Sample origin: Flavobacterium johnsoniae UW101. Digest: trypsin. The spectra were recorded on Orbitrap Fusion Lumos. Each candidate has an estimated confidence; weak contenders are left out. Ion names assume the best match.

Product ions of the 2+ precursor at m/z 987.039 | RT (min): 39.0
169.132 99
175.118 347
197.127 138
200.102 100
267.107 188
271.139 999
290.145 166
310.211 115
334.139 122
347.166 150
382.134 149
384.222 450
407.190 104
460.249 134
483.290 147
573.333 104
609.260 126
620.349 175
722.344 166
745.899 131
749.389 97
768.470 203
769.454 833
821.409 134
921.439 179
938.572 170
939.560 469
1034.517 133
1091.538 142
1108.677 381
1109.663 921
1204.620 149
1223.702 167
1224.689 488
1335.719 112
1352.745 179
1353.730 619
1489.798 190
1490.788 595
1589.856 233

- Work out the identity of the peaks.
  y1 +R	175.118
y2 +N[Deamidated]	290.145
y3 +G	347.166
y4 +L	460.249
y5 +L	573.333
y7 +PV	769.454
y9 +GI	939.560
y11 +GI	1109.663
y12 +D	1224.689
y13 +E	1353.730
y14 +H	1490.788
y14++	745.899
y15 +V	1589.856
b3 +AAQ	271.139
b4 +I	384.222
b5 +V	483.290
b6 +H	620.349
b7 +E	749.389
b9 +DG	921.439
b10 +I	1034.517
b11 +G	1091.538
b12 +I	1204.620
y13-H2O	1335.719
internal PV-CO	169.132
internal PV	197.127
internal AQ	200.102
internal HE	267.107
internal IPV	310.211
internal HED	382.134

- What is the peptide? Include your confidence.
  #1 AAQIVHEDGIGIPVLLGN[Deamidated]R	98%

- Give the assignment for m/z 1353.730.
  m/z 1353.730 represents y13, namely the last 13 residues (EDGIGIPVLLGNR), charge 1+.

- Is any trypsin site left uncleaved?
  None present.

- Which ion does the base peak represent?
  The m/z 271.139 peak is b3, meaning the first 3 residues (AAQ), charge 1+.